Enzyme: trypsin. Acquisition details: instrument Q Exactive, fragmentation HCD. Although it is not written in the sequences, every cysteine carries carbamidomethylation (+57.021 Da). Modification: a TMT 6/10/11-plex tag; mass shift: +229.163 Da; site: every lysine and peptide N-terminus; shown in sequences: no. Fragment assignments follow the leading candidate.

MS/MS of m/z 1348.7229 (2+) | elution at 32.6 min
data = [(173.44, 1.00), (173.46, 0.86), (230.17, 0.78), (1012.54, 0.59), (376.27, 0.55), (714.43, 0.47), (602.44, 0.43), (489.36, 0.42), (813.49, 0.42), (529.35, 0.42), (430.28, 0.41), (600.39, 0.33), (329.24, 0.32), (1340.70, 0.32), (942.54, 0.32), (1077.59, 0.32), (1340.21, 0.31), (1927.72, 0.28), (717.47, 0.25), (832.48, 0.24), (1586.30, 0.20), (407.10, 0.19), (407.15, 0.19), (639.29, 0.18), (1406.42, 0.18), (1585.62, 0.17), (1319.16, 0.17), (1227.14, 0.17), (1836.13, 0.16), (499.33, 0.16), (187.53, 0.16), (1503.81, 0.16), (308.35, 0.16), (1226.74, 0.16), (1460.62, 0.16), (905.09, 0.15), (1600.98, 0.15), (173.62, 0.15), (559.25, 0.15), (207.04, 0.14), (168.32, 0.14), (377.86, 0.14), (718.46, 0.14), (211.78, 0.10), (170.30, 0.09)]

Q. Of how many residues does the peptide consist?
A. Residue count: 22.

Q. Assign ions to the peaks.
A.
376.27 → y1
489.36 → y2
602.44 → y3
717.47 → y4
832.48 → y5
1077.59 → y8
329.24 → b1
430.28 → b2
529.35 → b3
600.39 → b4
714.43 → b5
813.49 → b6
942.54 → b7
1012.54 → b8-NH3
1340.21 → p-NH3 2+
230.17 → intact tag

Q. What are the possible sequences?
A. VTVANVESGGEFTVSSADDILK (confidence 99%)

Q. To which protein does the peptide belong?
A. Peroxiredoxin-2B (PRXIIB, Q9XEX2), residues 139 to 160 (shared; other genes: 1).

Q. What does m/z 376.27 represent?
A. m/z 376.27 = y1; the last residue (K), charge 1+.

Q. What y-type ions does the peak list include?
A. y1, y2, y3, y4, y5 and y8.

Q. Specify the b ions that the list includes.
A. b1, b2, b3, b4, b5, b6 and b7.